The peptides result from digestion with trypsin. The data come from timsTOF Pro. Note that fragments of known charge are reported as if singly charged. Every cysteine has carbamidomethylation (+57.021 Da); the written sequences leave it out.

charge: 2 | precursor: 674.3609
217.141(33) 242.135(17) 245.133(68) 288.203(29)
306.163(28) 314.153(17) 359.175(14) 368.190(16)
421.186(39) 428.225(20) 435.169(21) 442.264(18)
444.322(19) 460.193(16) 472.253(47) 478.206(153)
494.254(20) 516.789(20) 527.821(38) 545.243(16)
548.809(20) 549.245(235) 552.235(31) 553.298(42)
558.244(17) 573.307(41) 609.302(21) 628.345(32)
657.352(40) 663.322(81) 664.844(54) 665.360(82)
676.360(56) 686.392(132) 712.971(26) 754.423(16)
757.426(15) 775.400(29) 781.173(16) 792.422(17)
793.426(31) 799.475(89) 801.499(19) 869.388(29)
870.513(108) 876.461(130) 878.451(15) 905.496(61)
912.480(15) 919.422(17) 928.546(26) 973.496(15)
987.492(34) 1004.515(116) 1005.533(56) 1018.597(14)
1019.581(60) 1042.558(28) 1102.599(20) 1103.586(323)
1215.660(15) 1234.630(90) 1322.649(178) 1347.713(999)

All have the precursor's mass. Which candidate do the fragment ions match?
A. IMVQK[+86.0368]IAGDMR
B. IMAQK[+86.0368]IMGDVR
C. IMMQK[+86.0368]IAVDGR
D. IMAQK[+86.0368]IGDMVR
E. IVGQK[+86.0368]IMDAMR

Choice A, IMVQK[+86.0368]IAGDMR.

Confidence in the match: 90%
Peak assignments: 245.133 -> b2, 306.163 -> y2, 359.175 -> internal-MVQ, 421.186 -> y3, 442.264 -> internal-VQK[+86.0368], 460.193 -> y4-H2O, 472.253 -> b4, 478.206 -> y4, 494.254 -> y8-NH3(2+), 549.245 -> y5, 573.307 -> internal-MVQK[+86.0368], 609.302 -> y10-NH3(2+), 665.360 -> precursor-H2O(2+), 686.392 -> b5, 799.475 -> b6, 870.513 -> b7, 876.461 -> y7, 987.492 -> y8-NH3, 1004.515 -> y8, 1042.558 -> b9, 1103.586 -> y9, 1234.630 -> y10, 1347.713 -> precursor